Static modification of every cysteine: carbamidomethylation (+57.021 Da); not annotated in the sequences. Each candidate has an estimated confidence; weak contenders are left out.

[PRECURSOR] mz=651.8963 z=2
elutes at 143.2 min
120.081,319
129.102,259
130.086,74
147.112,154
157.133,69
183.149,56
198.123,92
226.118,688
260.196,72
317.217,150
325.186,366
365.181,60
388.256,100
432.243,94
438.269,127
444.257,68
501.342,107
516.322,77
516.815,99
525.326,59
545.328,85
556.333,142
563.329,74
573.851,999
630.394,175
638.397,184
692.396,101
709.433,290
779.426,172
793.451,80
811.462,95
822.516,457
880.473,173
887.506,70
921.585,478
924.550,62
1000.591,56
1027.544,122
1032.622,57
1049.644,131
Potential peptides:
1. [Carbamyl]-LPQVLAHLGALK, 0.98
PTMs: carbamylation on the N-terminus
Theoretical neutral mass: 1301.7820 Da
Protein match: Queuosine 5'-phosphate N-glycosylase/hydrolase (QNG1, Q5T6V5)
Protein's organism: Homo sapiens
Neutral mass: 1301.778 Da
Stretches of unproven order: G9-A10
Peak assignments:
573.85,y11^2
226.12,int PQ
921.59,y9
822.52,y8
325.19,int PQV
709.43,y7
129.10,a1
638.40,y6
147.11,y1
1049.64,y10
438.27,int PQVL
501.34,y5
388.26,y4
516.82,y10-NH3^2
198.12,int PQ-CO
130.09,y1-NH3
260.20,y2
365.18,b3-NH3
525.33,y10^2
1032.62,y10-NH3
Probable co-eluting peptide: ALKPQVSSIFTSFLDGLK, 3+, precursor 651.03. Ions: y3 317.22, y4 432.24, y5 545.33, y6 692.40, y7 779.43, b8 811.46, y8 880.47, b9 924.55, y9 1027.54

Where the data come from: The analysed material came from Homo sapiens. Experimental condition: run type: fraction series; strain: HEK293; material: cells; dose: 1 mg peptide; fraction: 06. The enzyme used for digestion was trypsin. Which fragmentation method? HCD.